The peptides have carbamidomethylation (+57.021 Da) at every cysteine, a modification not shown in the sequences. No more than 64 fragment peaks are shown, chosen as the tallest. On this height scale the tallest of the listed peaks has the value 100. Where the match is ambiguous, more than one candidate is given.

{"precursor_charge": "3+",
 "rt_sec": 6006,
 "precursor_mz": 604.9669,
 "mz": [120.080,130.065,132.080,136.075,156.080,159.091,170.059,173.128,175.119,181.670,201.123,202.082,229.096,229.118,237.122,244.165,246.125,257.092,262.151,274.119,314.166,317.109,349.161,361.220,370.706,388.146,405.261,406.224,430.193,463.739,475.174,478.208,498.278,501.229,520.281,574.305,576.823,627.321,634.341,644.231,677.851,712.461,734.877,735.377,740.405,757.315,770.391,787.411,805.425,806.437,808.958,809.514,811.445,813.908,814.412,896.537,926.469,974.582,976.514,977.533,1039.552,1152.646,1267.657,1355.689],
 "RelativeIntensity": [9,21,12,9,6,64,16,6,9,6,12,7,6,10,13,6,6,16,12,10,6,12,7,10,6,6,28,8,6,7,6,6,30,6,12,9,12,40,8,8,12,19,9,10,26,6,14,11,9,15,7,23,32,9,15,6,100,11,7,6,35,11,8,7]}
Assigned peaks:
926.469	y8
159.091	Imm-W
627.321	y5
1039.552	y9
811.445	y7
498.278	y4
740.405	y6
814.412	y15(2+) 13C
770.391	y14(2+)
201.123	DL-CO internal
576.823	y10(2+)
677.851	y12(2+)
520.281	y9(2+)
262.151	y2
317.109	NSD internal
1152.646	y10
229.118	DL internal
361.220	y3
274.119	b2
735.377	y13(2+) 13C
175.119	y1
813.908	y15(2+)
734.877	y13(2+)
1267.657	y11
644.231	b6-NH3
406.224	y7(2+)
634.341	y11(2+)
463.739	y8(2+)
202.082	NS internal
757.315	b7-NH3
430.193	NSDL internal
246.125	a2
370.706	y6(2+)
314.166	y5(2+)
388.146	ANSD internal
Sequence: WSANSDLIDAIEHVSR
Conf.: 0.99
Modifications: none
Elemental formula: C78H121N23O27
Precursor error: -0.7 ppm
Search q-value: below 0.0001
Protein: ATP synthase subunit b-delta (atpFH, P9WPV3)
Residues whose order the peaks leave open: none
Probably co-isolated: ENPHILTLSPPILLEK (3+), giving b4 478.208, y6 712.461, b7 805.425, y7 809.514

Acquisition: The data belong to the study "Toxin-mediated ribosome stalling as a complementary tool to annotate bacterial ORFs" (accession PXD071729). Sample from Mycobacterium tuberculosis H37Rv. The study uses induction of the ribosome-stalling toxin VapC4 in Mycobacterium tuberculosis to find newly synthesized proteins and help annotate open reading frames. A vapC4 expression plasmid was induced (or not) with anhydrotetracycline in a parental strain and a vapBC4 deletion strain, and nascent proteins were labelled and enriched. Protease used: trypsin. Acquired on Orbitrap Eclipse.